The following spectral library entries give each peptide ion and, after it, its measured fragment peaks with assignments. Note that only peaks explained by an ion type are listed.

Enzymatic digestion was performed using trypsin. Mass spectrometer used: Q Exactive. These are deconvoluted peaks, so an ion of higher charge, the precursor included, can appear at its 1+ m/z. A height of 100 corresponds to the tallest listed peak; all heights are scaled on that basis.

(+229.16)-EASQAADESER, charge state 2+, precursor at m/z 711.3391
157.109 2 y1-H2O
158.093 10 y1-NH3
175.119 48 y1
187.072 3 int(AD)
189.087 4 int(ES-CO)
199.072 3 int(ES-H2O)
216.098 2 int(SQ)
217.082 8 int(ES)
230.170 46 intact tag
245.077 4 int(DE)
258.109 3 int(AAD)
287.135 10 y2-NH3
304.161 5 y2
331.218 22 a1
359.213 32 b1
374.167 7 y3-NH3
391.194 23 y3
402.255 7 a2
430.250 18 b2
489.287 4 a3
499.271 4 b3-H2O
502.226 9 y4-H2O
517.283 15 b3
520.237 65 y4
617.346 9 a4
618.237 3 y5-NH3
627.330 4 b4-H2O
635.264 5 y5
645.341 31 b4
688.383 3 a5
702.334 5 parent-H2O++
706.301 5 y6
716.378 29 b5
777.337 8 y7
787.415 14 b6
902.442 41 b7
905.395 3 y8
992.428 10 y9
1003.491 2 a8
1031.485 8 b8
1063.466 22 y10
1118.516 3 b9
1421.671 100 parent
Estimated confidence: very high